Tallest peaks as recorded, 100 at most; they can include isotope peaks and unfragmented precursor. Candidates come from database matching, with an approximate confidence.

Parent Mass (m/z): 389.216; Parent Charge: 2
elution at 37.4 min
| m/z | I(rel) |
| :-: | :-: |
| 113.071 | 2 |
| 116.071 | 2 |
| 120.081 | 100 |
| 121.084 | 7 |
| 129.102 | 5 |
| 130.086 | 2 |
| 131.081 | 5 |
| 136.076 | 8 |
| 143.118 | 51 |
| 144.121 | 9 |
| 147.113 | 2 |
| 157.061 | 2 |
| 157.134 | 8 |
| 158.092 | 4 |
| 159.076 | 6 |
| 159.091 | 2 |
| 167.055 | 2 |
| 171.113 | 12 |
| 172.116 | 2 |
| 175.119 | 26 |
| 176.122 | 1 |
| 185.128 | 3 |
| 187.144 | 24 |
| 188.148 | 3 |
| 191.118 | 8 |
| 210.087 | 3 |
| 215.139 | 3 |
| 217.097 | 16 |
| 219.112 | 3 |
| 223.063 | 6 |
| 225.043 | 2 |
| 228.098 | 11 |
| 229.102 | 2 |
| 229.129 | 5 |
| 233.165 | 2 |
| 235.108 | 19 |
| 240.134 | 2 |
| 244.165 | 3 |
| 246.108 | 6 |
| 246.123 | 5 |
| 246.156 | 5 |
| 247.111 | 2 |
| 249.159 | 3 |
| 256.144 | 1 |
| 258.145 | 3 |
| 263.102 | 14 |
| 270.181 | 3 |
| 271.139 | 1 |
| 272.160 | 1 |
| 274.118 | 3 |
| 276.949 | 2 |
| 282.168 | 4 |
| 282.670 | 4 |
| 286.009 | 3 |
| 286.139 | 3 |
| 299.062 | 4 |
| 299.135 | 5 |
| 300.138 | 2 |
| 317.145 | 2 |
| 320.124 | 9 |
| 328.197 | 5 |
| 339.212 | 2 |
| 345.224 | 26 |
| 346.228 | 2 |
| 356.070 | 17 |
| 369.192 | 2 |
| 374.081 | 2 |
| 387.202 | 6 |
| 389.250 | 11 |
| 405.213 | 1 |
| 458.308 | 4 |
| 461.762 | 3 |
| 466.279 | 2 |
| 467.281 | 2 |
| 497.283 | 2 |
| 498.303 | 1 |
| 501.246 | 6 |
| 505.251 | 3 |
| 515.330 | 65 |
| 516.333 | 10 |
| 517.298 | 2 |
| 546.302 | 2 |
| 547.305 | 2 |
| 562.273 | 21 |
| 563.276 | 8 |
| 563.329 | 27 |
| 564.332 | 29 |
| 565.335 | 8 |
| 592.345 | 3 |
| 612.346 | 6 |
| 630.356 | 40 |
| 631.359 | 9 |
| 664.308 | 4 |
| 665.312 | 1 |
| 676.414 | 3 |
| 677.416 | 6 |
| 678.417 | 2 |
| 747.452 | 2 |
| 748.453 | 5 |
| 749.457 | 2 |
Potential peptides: {"FDGIVAR": 0.99}
Elemental formula: C35H56N10O10
Calculated mass: 776.4181 Da
Share of listed intensity explained: 54%
Bond coverage: 6 of 6
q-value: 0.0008
Source protein: 60s ribosomal protein l11 (A0A0F7SPJ2)
Organism: Phaffia rhodozyma
Precursor neutral mass: 776.417 Da
Ion assignments: 175.119 is y1, 246.156 is y2, 345.224 is y3, 458.308 is y4, 515.330 is y5, 630.356 is y6, 263.102 is b2, 320.124 is b3, 158.092 is y1-NH3, 229.129 is y2-NH3, 328.197 is y3-NH3, 498.303 is y5-NH3, 612.346 is y6-H2O, 235.108 is a2, 143.118 is int(GI-CO), 171.113 is int(GI), 270.181 is int(GIV), 286.139 is int(DGI), 120.081 is F immonium, 121.084 is F immonium iso1, 144.121 is int(GI-CO) iso1, 172.116 is int(GI) iso1, 176.122 is y1 iso1, 346.228 is y3 iso1, 516.333 is y5 iso1, 631.359 is y6 iso1

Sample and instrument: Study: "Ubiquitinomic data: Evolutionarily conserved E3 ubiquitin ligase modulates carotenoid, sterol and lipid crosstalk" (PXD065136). Source organism: Phaffia rhodozyma. Sample details: strain: CBS 6938; genotype: wild type; material: cells; time: 12 h culture; extract: K-ε-GG ubiquitin remnant peptide enrichment. Protein cleavage by trypsin. Instrument used: Q Exactive HF-X. Fragmentation used: HCD.